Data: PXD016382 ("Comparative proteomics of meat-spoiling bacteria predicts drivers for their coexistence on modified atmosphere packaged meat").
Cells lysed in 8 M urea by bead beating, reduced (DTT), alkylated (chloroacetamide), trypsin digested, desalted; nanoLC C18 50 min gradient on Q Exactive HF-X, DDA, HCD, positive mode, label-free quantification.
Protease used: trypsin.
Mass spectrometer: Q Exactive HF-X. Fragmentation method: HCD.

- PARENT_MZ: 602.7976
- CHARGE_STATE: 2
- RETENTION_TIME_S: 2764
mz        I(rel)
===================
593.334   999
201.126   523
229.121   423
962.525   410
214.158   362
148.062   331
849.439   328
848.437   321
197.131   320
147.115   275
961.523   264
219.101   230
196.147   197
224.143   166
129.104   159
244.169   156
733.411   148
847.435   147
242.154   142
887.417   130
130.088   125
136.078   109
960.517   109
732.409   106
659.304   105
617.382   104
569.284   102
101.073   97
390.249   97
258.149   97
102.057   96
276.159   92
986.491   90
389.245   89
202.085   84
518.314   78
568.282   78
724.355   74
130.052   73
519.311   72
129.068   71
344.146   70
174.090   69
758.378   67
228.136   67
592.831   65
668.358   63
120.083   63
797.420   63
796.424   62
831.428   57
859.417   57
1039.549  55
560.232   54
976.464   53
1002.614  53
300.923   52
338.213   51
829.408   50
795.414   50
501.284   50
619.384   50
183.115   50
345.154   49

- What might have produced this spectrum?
  DLVQMHYVAE - 99%

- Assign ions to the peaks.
  201.126 (a2); 229.121 (b2); 148.062 (y1); 219.101 (y2); 887.417 (b7); 136.078 (imm Y); 569.284 (b5-H2O); 101.073 (imm Q); 102.057 (imm E); 986.491 (b8); 724.355 (b6); 130.052 (y1-H2O); 560.232 (int QMHY); 976.464 (y8)

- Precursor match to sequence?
  The error is +17.6 ppm relative to the theoretical m/z of 602.7870.

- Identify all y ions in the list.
  y1, y2 and y8.

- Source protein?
  Dihydrofolate reductase family protein (MX635_13145, A0AAW8RGM6, Carnobacterium divergens), residues 165 to 174; it is shared, with other genes numbering 1.

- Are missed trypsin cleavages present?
  No missed cleavages.